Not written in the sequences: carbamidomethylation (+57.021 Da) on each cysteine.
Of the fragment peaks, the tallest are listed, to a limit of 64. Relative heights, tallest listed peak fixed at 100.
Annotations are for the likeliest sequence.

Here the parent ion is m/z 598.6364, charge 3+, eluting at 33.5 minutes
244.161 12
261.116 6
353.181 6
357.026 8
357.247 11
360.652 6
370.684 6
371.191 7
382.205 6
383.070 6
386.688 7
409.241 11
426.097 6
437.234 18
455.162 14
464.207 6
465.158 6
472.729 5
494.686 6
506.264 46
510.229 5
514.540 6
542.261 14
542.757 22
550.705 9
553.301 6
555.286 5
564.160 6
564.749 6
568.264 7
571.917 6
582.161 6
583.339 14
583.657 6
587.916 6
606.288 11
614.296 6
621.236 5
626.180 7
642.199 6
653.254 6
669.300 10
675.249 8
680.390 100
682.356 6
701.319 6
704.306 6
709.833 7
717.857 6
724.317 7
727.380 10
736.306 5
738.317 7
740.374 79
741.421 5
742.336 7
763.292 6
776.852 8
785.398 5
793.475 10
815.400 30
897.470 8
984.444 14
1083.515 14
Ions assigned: 506.264 y4+ | 740.374 y6+ +PH | 984.444 y8+ +ED | 1083.515 y9+ +V | 542.261 y9++ | 606.288 y10++ +Q | 583.339 b5+ | 717.857 y12-H2O++ | 353.181 internal-EQL-H2O | 371.191 internal-EQL
Leading candidate: LVEQLQVEDPHPSFR (highly likely, 90%)
Modifications: none | Intensity explained: 29% | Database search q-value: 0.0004 | Measured neutral mass: 1792.887 Da

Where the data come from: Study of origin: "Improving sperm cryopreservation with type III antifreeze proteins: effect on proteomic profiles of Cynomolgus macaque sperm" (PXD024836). The proteins underwent trypsin digestion. Tandem mass spectra were obtained on timsTOF Pro.